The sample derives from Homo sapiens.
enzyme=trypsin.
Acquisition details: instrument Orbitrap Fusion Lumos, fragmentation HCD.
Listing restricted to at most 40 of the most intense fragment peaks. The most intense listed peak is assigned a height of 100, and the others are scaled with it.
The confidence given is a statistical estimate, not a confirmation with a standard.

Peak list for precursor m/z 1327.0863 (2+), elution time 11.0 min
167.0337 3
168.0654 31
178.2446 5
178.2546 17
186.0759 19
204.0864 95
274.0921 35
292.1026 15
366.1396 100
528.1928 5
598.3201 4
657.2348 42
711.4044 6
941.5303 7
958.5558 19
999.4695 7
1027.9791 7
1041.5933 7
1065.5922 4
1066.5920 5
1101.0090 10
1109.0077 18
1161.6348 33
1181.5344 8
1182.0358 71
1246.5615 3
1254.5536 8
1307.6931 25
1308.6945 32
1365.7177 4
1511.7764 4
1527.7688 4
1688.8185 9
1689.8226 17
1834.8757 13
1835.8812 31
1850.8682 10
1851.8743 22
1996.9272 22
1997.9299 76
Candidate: TPLTAN[+1694.6027]ITK, 90%
Modifications: an N-glycan of composition HexNAc3Hex4Fuc1NeuAc1 on N6
Elemental formula: C107H181N15O61
Precursor error: +2.2 ppm
Cleavages seen: 2 of 8
Neutral mass: 2652.158 Da
Ion assignments: 168.0654 is ox HexNAc-2H2O | 186.0759 is ox HexNAc-H2O | 204.0864 is ox HexNAc | 274.0921 is ox NeuAc-H2O | 292.1026 is ox NeuAc | 366.1396 is ox HexHexNAc | 528.1928 is ox Hex2HexNAc | 598.3201 is b6 | 657.2348 is ox HexHexNAcNeuAc | 711.4044 is b7 | 958.5558 is Y0 | 1161.6348 is Y1 | 1307.6931 is Y1+Fuc | 1308.6945 is Y1+Fuc iso1 | 1688.8185 is Y4 | 1689.8226 is Y4 iso1 | 1850.8682 is Y5 | 1851.8743 is Y5 iso1